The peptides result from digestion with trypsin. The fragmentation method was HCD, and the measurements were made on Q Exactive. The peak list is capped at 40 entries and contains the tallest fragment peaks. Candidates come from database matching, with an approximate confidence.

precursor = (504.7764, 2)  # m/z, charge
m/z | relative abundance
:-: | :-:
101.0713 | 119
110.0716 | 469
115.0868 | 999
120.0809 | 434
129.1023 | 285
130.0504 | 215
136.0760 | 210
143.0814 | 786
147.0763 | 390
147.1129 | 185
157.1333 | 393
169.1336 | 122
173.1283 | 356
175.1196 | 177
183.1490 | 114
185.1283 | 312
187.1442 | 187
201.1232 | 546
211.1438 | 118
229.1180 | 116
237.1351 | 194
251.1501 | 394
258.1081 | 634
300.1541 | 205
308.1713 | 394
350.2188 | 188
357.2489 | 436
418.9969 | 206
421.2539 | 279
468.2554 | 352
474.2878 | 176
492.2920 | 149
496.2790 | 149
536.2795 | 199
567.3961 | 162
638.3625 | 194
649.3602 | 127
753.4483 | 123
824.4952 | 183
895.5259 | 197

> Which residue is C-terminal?
Glutamine, Q.

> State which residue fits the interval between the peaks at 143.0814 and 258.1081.
The difference is 115.0267, which corresponds to aspartate (D), residue mass 115.0269.

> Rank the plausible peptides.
{"AADLAVHLAQ": 0.99}

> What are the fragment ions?
immonium Q (101.0713), immonium H (110.0716), a2 (115.0868), y1-NH3 (130.0504), b2 (143.0814), y1 (147.0763), b3 (258.1081), ADL internal (300.1541), AVH internal (308.1713), VHL internal (350.2188), LAVH internal (421.2539), y4 (468.2554), y6 (638.3625)

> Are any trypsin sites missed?
Zero.

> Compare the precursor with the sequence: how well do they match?
Theory gives m/z 504.7773; the error is then -1.7 ppm.